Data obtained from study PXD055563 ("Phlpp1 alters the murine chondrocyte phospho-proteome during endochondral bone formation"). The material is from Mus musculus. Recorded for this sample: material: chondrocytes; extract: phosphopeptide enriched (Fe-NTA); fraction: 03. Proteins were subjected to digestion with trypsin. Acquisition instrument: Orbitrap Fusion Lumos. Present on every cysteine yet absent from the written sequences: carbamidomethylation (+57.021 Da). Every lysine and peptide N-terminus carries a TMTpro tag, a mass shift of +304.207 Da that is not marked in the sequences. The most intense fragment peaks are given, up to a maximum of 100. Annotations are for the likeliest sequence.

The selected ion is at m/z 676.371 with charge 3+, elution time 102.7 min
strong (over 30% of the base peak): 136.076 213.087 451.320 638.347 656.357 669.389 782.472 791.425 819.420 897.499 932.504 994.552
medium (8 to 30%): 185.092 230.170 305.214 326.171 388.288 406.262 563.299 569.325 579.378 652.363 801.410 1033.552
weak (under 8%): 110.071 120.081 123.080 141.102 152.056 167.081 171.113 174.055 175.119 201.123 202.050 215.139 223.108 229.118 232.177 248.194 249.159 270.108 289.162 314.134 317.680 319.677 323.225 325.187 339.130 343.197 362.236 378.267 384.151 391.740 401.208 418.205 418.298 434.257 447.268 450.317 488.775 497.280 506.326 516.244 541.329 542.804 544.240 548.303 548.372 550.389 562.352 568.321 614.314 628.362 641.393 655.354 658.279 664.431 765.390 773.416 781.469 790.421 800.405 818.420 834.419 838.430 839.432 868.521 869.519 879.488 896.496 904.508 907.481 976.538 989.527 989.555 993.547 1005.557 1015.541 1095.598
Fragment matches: b4 = 819.420 | y1 = 451.320 | y5 = 994.552 | b3 = 656.357 | y2 = 669.389 | b5 = 932.504 | int(PD) = 213.087 | imm(Y) = 136.076 | b3-18 = 638.347 | y3 = 782.472 | y4 = 897.499 | a4 = 791.425 | b6 = 1033.552 | b4-18 = 801.410 | b2 = 569.325 | b1 = 406.262 | y2-17 = 652.363 | intact tag = 305.214 | int(PD-28) = 185.092 | int(PDL) = 326.171 | int(LT) = 215.139 | a5 = 904.508 | b6-18 = 1015.541 | int(TPD) = 314.134 | int(PDLW[Dioxidation]) = 544.240 | a3 = 628.362 | int(DL-28) = 201.123 | y5-18(2+) = 488.775 | y6 = 1095.598 | a2 = 541.329 | a6 = 1005.557 | y6(2+) = 548.303 | y5-18 = 976.538 | y4-18 = 879.488 | y3(2+) = 391.740 | a1 = 378.267 | int(DL) = 229.118
Possible sequences: {"TYSYLTPDLW[Dioxidation]K": 0.90}
Chemical formula: C83[13C]14H145N15[15N]4O27
Calculated monoisotopic mass: 2026.0908 Da
Explained intensity: 80%
Backbone bonds with an ion: 10 of 10
Protein's organism: Mus musculus
Stretches of unproven order: none